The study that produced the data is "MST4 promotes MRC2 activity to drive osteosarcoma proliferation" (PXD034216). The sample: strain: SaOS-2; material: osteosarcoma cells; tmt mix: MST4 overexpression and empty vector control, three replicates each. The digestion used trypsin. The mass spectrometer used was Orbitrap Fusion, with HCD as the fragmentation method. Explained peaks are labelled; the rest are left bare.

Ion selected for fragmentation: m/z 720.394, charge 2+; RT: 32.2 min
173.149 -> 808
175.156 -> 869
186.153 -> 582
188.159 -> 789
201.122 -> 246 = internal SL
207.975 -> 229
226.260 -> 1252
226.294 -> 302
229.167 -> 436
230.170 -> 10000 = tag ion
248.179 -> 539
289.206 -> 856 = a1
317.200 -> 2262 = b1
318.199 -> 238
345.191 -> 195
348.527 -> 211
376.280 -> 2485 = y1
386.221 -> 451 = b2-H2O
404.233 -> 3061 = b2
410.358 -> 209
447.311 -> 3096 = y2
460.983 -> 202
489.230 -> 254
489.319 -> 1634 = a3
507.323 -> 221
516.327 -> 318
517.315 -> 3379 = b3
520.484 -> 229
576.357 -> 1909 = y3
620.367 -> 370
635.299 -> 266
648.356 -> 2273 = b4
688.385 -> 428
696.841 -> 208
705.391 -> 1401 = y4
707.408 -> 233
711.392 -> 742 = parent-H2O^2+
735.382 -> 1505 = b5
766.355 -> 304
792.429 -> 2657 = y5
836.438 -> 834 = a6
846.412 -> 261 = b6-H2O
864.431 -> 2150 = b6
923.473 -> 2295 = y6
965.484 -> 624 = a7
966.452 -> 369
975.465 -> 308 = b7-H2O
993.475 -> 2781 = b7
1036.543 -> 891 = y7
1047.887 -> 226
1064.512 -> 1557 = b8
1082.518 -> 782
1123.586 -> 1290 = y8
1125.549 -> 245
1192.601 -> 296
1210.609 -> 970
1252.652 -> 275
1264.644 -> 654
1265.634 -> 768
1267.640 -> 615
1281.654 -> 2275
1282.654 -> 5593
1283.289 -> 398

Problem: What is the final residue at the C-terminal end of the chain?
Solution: K (lysine).

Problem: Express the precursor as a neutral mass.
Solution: 1438.773 Da, which is the difference m/z − 1.00728 multiplied by 2.

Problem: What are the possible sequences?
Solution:
  (+229.16)-SSLMSEEAK(+229.16) 99%

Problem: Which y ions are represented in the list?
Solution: y1, y2, y3, y4, y5, y6, y7 and y8.

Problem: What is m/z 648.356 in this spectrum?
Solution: m/z 648.356 is identified as b4, representing the first 4 residues (SSLM), charge 1+.